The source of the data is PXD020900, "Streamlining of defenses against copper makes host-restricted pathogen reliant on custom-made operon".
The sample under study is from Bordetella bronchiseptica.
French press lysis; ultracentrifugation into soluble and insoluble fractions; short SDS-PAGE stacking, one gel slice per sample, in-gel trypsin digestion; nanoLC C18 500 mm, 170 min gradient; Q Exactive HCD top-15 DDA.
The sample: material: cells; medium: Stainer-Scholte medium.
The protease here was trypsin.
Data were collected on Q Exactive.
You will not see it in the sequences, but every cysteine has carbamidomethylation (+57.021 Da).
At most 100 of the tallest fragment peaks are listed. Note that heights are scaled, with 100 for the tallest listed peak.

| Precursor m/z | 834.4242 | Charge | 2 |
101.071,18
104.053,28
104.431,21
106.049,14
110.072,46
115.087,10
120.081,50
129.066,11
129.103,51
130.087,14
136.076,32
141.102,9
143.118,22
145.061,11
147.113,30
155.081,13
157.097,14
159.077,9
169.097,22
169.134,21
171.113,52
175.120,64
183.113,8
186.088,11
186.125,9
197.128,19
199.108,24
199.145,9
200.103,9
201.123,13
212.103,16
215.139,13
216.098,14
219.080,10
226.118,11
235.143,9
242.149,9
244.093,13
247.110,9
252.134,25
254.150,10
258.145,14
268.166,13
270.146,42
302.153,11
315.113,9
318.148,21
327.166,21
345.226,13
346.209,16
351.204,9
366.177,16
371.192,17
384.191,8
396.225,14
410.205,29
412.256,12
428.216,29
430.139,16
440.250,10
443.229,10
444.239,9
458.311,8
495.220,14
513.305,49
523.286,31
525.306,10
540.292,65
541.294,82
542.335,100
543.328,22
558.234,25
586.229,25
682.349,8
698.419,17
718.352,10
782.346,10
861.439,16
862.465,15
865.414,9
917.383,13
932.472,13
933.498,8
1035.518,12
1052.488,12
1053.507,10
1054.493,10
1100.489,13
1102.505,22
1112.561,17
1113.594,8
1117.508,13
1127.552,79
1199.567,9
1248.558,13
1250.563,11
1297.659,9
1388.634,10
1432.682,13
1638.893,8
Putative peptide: TPATGIPGCDGVPVAQK
Probability: 99%
Modifications: only the fixed ones; Molecular formula: C71H118N20O24S; Calculated monoisotopic mass: 1666.8349 Da; Explained intensity: 44%; Bond coverage: 9 of 16; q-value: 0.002; Protein match: Outer membrane protein A (ompA, A0ABR4RD08); Protein positions: 27-43; Organism: Bordetella bronchiseptica; Peptide ends: one end was not made by the enzyme; Residues whose order the peaks leave open: T1-P2, P7-D10, G11-V12, P13-V14, A15-Q16
What each peak is: 542.34 y5; 541.29 b6; 1127.55 y11; 171.11 a2; 129.10 y1-H2O; 513.31 a6; 270.15 b3; 523.29 b6-H2O; 147.11 y1; 410.21 b5-H2O; 428.22 b5; 252.13 b3-H2O; 586.23 int PGCDGV; 199.11 b2; 327.17 int PATG; 101.07 immonium Q; 698.42 y7; 371.19 b4; 430.14 int PGCD; 346.21 y3; 396.23 int PVAQ; 130.09 y1-NH3; 258.15 y2-NH3; 268.17 int GIP; 440.25 int PATGI; 254.15 int GVP; 525.31 y5-NH3; 315.11 int PGC; 242.15 a3; 1297.66 y13